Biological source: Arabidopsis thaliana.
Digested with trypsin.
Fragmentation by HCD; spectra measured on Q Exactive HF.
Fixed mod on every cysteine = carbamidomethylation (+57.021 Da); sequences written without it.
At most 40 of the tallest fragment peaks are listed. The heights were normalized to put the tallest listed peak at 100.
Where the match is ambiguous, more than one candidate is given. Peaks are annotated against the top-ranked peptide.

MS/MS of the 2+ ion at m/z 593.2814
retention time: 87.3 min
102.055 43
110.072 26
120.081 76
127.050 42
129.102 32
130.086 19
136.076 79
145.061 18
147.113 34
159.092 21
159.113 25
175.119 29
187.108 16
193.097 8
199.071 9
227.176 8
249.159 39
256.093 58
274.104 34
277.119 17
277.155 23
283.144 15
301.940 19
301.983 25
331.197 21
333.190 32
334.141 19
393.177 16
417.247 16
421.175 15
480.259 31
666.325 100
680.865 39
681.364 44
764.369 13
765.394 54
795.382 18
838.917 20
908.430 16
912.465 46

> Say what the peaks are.
147.113 y1; 333.190 y2; 480.259 y3; 666.325 y5; 765.394 y6; 912.465 y7; 145.061 b2; 274.104 b3; 421.175 b4; 129.102 y1-H2O; 130.086 y1-NH3; 127.050 b2-H2O; 256.093 b3-H2O; 393.177 a4; 277.119 EF internal; 334.141 GEF internal; 102.055 Imm-E; 120.081 Imm-F; 159.092 Imm-W

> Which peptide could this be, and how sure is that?
GSEFVGEFWK
Probability: 0.99
Lower-ranked matches: nothing close

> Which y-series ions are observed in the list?
y1, y2, y3, y5, y6 and y7.

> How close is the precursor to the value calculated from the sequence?
Using the theoretical m/z of 593.2824, one obtains an error of -1.7 ppm.

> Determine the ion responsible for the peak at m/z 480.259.
The ion at m/z 480.259 is y3, corresponding to the last 3 residues (FWK), charge 1+.

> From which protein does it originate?
At3g26990 (At3g26990, Q66GK1), residues 75 to 84; number of other genes with the same peptide: 5.